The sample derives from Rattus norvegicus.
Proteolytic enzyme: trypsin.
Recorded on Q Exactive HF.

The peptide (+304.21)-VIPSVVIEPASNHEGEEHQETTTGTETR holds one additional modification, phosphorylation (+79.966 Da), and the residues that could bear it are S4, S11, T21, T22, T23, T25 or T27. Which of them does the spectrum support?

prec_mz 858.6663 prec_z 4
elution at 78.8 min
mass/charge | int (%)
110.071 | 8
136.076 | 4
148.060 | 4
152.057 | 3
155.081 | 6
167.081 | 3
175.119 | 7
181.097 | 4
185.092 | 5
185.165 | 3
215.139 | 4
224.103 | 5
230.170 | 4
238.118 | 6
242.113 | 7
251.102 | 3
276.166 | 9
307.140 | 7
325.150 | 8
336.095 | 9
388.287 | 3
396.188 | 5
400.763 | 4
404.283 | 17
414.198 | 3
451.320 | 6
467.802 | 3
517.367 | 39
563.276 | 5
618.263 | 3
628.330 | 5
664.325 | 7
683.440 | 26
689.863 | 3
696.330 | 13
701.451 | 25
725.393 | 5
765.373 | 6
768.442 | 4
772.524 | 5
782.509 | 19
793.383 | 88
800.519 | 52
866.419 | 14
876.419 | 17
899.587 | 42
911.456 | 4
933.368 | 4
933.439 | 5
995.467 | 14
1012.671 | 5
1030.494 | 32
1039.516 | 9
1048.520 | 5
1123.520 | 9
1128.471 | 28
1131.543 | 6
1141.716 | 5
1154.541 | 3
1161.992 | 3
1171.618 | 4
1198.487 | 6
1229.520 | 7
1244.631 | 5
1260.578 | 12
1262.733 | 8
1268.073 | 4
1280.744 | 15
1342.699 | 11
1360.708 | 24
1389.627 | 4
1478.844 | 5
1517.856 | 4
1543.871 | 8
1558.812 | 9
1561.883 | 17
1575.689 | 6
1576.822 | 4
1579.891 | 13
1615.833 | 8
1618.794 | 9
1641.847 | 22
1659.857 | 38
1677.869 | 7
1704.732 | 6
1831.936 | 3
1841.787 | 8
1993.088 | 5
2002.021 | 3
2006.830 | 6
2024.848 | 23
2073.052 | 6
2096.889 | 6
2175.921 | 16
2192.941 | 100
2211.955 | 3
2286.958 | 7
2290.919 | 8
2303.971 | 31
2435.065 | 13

The modification sits at S11, so the peptide is (+304.21)-VIPSVVIEPAS(+79.97)NHEGEEHQETTTGTETR. ion(s): b4 at 701.451, b5 at 800.519 and b6 at 899.587 | fits: S11 | does not fit: S4. Modification at S11 explains y8 at 866.419, y9 at 995.467 and y11 at 1260.578; modification at T21 does not. Checked against y8 at 866.419, y9 at 995.467 and y11 at 1260.578: S11 fits, no fit for T22.

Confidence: secure
Peak identities: {"y1": 175.119, "y2": 276.166, "y5": 563.276, "y6": 664.325, "y7": 765.373, "y8": 866.419, "y9": 995.467, "y10": 1123.520, "y11": 1260.578, "y12": 1389.627, "y14": 1575.689, "y15": 1704.732, "y16": 1841.787, "y20": 2290.919, "b1": 404.283, "b2": 517.367, "b4": 701.451, "b5": 800.519, "b6": 899.587, "b7": 1012.671, "b8": 1141.716, "y18-H3PO4": 2024.848, "y20-H3PO4": 2192.941, "y22-H3PO4": 2435.065, "b4-H2O": 683.440, "b5-H2O": 782.509, "a5": 772.524, "PS-H2O internal": 167.081, "PS internal": 185.092, "PAS(+79.97) internal": 336.095, "immonium H": 110.071}